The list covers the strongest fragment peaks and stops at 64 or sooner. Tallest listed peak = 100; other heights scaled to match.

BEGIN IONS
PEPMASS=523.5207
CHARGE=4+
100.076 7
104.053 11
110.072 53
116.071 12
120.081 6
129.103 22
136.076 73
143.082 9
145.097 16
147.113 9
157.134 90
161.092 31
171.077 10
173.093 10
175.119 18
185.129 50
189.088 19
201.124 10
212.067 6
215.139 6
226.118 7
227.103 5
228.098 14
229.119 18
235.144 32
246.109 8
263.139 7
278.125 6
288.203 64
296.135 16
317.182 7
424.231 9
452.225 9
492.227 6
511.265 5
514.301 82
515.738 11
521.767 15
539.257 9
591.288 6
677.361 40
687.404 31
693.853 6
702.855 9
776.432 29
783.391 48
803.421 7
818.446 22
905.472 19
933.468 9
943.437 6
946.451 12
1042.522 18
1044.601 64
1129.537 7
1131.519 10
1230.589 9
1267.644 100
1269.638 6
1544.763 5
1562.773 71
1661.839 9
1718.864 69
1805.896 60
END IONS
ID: LATSGVSAHPQHEVYPEIR - 99%
PTMs: none | Formula: C92H143N27O29 | Precursor mass error: -0.4 ppm | Matched intensity: 73% | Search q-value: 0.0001 | Order not fixed by the main ion series: L1-A2, S7-A8, P10-Q11, P16-E17
Fragment annotation: 110.072 = immonium H; 136.076 = immonium Y; 145.097 = internal-AT-CO; 157.134 = a_2; 161.092 = internal-TS-CO; 171.077 = internal-TS-H2O; 173.093 = internal-AT; 175.119 = y_1; 185.129 = b_2; 189.088 = internal-TS; 201.124 = internal-EV-CO; 226.118 = internal-PQ; 227.103 = internal-PE; 228.098 = internal-TSG-H2O; 229.119 = internal-EV; 235.144 = internal-VY-CO; 246.109 = internal-TSG; 263.139 = internal-VY; 278.125 = internal-SAH-H2O; 288.203 = y_2; 296.135 = internal-SAH; 514.301 = y_4; 521.767 = y_8 2+; 591.288 = internal-PQHEV; 677.361 = y_5; 693.853 = y_11-H2O 2+; 702.855 = y_11 2+; 776.432 = y_6; 905.472 = y_7; 1267.644 = y_10; 1544.763 = y_13-H2O; 1562.773 = y_13; 1661.839 = y_14; 1718.864 = y_15; 1805.896 = y_16

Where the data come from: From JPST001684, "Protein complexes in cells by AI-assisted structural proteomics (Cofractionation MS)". Species: Bacillus subtilis subsp. subtilis str. 168. Sample details: strain: 168. Digested with trypsin. For these measurements the instrument was Q Exactive.